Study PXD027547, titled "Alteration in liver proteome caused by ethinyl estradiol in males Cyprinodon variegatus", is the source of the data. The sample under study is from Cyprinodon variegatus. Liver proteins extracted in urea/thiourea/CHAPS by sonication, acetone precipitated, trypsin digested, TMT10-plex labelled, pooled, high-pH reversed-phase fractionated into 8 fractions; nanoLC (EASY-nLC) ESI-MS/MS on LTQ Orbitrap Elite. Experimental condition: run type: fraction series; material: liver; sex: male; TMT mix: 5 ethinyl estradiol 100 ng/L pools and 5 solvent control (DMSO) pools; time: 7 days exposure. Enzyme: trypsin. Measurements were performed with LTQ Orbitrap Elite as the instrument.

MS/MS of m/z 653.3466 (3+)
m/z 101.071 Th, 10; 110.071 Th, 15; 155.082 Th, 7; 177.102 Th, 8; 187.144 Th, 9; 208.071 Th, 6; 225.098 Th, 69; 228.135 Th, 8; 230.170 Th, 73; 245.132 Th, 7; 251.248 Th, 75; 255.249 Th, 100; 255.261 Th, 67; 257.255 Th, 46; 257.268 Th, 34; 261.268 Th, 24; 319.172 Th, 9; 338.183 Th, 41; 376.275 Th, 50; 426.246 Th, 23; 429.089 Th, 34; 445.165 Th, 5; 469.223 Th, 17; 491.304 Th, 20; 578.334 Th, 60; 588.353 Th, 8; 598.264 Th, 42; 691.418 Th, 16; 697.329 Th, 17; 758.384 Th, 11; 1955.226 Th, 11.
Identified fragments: 230.170 intact tag, 225.098 b2+, 578.334 y3+, 376.275 y1+, 598.264 b5+, 338.183 b3+, 491.304 y2+, 697.329 b6+, 469.223 b4+, 691.418 y4+, 110.071 H immonium, 101.071 Q immonium
Assignment: SHLMEVQLNGGTISDK[TMT6plex] [very strong]
Modifications: a TMT 6/10/11-plex tag on K16; Chemical formula: C80[13C]4H141N22[15N]O28S; Calculated mass: 1957.0142 Da; Explained intensity: 47%; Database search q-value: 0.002